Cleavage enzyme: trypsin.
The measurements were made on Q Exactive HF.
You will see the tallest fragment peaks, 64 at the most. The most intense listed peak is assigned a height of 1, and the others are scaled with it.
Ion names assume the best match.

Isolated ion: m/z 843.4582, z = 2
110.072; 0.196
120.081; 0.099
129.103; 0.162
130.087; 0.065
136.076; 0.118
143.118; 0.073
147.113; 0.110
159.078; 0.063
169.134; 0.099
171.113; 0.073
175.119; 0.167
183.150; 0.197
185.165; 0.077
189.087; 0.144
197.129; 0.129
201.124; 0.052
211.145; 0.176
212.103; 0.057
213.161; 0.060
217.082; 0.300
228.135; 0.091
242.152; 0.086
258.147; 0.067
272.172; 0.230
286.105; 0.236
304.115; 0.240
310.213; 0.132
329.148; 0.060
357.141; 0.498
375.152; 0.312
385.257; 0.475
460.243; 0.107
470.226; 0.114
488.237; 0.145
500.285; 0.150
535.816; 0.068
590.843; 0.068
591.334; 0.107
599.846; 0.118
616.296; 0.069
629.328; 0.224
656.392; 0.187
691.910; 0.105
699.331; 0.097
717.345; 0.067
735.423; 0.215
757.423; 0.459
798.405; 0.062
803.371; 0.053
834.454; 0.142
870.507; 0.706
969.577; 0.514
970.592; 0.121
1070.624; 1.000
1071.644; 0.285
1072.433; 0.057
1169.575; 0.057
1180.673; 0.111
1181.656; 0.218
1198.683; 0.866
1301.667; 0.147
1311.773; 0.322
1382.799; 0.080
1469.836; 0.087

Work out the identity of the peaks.
y1 +R 175.12; y2 +P 272.17; y3 +L 385.26; y4 +D 500.29; y5 +E 629.33; y6 +K 757.42; y7 +I 870.51; y8 +V 969.58; y9 +T 1070.62; y9^2 535.82; y10 +Q 1198.68; y10^2 599.85; y11 +L 1311.77; y11^2 656.39; y12 +A 1382.80; y12^2 691.91; y13 +S 1469.84; y13^2 735.42; b2 +SE 217.08; b3 +S 304.12; b4 +A 375.15; b5 +L 488.24; b6 +Q 616.30; b7 +T 717.35; b12 1301.67; y10-18 1180.67; y10-17 1181.66; y10-18^2 590.84; y10-17^2 591.33; b3-18 286.11; b4-18 357.14; b5-18 470.23; b7-18 699.33; b8-18 798.41; a2 189.09; a5 460.24; parent-18^2 834.45; SA internal 159.08; LP-28 internal 183.15; VI-28 internal 185.17; TV internal 201.12; LP internal 211.15; VI internal 213.16; LQ internal 242.15; KE internal 258.15

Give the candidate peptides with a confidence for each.
SESALQTVIKEDLPR
ID confidence: very strong, 99%

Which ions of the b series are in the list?
b2, b3, b4, b5, b6, b7 and b12.

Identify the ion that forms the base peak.
The peak at m/z 1070.624 is assigned to y9, which represents the last 9 residues (TVIKEDLPR), charge 1+.

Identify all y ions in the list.
y1, y2, y3, y4, y5, y6, y7, y8, y9, y10, y11, y12 and y13.